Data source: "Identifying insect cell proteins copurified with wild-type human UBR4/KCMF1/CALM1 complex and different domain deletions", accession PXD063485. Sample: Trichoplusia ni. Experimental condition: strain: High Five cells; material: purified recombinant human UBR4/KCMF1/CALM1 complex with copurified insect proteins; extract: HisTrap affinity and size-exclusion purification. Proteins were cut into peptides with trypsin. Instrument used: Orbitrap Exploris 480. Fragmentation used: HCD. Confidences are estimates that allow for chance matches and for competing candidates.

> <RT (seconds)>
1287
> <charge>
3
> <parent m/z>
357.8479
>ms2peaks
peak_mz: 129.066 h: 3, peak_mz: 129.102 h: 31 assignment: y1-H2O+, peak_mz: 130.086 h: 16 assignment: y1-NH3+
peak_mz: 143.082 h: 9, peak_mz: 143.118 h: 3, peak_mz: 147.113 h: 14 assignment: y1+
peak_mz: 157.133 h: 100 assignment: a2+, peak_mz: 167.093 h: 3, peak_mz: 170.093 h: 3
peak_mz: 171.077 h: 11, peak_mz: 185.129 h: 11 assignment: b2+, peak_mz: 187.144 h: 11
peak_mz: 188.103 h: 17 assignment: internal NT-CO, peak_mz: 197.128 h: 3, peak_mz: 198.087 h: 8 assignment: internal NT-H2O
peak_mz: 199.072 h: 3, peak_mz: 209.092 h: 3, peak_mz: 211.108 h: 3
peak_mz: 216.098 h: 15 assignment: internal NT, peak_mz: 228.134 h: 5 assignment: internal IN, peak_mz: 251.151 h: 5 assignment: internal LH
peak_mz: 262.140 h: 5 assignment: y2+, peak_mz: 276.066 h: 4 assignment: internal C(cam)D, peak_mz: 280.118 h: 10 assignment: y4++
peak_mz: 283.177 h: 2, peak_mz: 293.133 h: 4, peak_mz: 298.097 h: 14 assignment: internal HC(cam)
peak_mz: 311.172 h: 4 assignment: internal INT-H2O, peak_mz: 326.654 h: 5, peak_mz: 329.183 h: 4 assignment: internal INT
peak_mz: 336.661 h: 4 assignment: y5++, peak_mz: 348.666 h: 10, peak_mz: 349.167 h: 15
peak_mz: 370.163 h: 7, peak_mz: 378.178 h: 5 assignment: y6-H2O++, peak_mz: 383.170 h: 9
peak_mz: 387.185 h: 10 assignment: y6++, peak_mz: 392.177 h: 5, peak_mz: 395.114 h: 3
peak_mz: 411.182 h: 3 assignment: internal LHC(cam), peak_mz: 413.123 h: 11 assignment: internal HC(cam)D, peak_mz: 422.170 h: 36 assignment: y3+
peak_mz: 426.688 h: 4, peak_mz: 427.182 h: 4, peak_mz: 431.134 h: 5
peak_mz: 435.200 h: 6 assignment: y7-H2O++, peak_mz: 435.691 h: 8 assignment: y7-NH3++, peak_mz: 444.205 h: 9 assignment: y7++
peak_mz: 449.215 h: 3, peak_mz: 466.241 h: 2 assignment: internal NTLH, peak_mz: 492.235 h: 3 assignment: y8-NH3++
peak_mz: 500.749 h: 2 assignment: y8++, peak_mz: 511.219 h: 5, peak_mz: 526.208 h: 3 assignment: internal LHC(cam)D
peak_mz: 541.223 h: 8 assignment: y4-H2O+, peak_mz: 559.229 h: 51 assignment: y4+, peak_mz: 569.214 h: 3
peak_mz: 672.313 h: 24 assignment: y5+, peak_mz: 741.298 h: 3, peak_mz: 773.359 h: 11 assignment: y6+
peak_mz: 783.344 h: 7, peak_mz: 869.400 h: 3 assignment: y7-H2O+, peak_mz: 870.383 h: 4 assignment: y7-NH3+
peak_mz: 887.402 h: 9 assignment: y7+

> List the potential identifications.
AINTLHC(cam)DK
Assignment confidence: confident

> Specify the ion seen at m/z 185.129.
That peak, m/z 185.129, is b2+: the first 2 residues (AI), charge 1+.